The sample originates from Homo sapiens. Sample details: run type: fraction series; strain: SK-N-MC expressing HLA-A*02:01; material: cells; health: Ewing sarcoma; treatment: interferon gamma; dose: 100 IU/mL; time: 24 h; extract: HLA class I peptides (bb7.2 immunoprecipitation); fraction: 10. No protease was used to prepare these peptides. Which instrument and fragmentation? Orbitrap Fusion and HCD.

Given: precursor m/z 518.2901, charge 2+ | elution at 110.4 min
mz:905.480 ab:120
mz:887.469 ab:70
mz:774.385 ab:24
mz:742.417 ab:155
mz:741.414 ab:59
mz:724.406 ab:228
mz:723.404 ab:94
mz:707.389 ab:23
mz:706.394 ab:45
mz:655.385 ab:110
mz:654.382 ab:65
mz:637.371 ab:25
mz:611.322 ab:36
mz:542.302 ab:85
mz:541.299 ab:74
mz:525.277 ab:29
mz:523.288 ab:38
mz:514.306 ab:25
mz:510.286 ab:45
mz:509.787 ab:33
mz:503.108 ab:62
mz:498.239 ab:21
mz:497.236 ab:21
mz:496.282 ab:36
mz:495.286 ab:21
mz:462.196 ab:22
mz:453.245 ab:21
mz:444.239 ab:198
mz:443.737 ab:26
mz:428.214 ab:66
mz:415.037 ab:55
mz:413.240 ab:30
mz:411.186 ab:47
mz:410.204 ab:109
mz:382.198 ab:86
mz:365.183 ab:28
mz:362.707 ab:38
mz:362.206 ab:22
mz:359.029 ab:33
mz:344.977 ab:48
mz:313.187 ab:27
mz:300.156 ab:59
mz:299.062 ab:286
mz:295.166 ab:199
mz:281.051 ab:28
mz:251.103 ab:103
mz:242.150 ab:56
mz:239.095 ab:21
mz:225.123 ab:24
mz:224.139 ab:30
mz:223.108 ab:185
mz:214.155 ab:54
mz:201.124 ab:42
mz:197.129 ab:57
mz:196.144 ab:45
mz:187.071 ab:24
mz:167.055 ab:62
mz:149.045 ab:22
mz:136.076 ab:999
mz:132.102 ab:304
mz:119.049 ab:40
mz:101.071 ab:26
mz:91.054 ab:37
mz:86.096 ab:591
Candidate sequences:
1. QLADIISYL | 98%
Modified residues: none
Formula: C48H78N10O15
Calculated mass: 1034.5648 Da
Matched intensity: 58%
Backbone bonds with an ion: 7 of 8
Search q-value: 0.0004
Source protein: Zinc finger and BTB domain-containing protein 37 (ZBTB37, Q5TC79)
Protein positions: 95-103
Organism: Homo sapiens
Labelled peaks:
132.102 → y1 +L
295.166 → y2 +Y
382.198 → y3 +S
495.286 → y4 +I
242.150 → b2 +QL
313.187 → b3 +A
428.214 → b4 +D
541.299 → b5 +I
654.382 → b6 +I
741.414 → b7 +S
224.139 → b2-H2O
225.123 → b2-NH3
410.204 → b4-H2O
411.186 → b4-NH3
523.288 → b5-H2O
101.071 → a1
214.155 → a2
187.071 → int. AD
201.124 → int. IS
223.108 → int. SY-CO
251.103 → int. SY
300.156 → int. LAD
413.240 → int. LADI
86.096 → L/I immonium
136.076 → Y immonium